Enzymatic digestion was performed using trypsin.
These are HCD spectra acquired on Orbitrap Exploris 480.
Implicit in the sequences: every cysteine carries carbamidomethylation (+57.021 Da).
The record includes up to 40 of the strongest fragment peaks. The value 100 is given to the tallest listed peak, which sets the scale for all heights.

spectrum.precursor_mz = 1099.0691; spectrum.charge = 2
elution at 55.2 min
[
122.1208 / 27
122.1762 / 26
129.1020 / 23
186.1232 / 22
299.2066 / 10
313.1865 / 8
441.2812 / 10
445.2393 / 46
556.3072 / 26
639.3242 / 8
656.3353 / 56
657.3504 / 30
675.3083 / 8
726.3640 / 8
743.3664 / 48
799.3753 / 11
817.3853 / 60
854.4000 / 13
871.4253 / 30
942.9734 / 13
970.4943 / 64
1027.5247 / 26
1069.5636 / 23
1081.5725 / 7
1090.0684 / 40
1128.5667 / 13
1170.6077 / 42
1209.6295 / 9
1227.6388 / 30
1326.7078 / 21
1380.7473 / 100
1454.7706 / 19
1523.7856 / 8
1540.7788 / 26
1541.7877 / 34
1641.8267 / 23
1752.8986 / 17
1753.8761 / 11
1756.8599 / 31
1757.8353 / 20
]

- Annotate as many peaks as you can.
  445.2393 = y4 | 656.3353 = y6 | 743.3664 = y7 | 871.4253 = y8 | 970.4943 = y9 | 1069.5636 = y10 | 1170.6077 = y11 | 1380.7473 = y13 | 1540.7788 = y14 | 1641.8267 = y15 | 1756.8599 = y16 | 942.9734 = y17++ | 313.1865 = b4 | 441.2812 = b5 | 556.3072 = b6 | 657.3504 = b7 | 817.3853 = b8 | 1027.5247 = b10 | 1128.5667 = b11 | 1227.6388 = b12 | 1326.7078 = b13 | 1454.7706 = b14 | 1541.7877 = b15 | 1752.8986 = b17 | 129.1020 = y1-H2O | 854.4000 = y8-NH3 | 799.3753 = b8-H2O | 1209.6295 = b12-H2O | 1523.7856 = b15-H2O | 1090.0684 = precursor-H2O++ | 186.1232 = GK internal | 299.2066 = LGK internal

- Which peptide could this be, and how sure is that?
  AALGKDTCPITVVQSPNPNSK (high)

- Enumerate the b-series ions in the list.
  b4, b5, b6, b7, b8, b10, b11, b12, b13, b14, b15 and b17.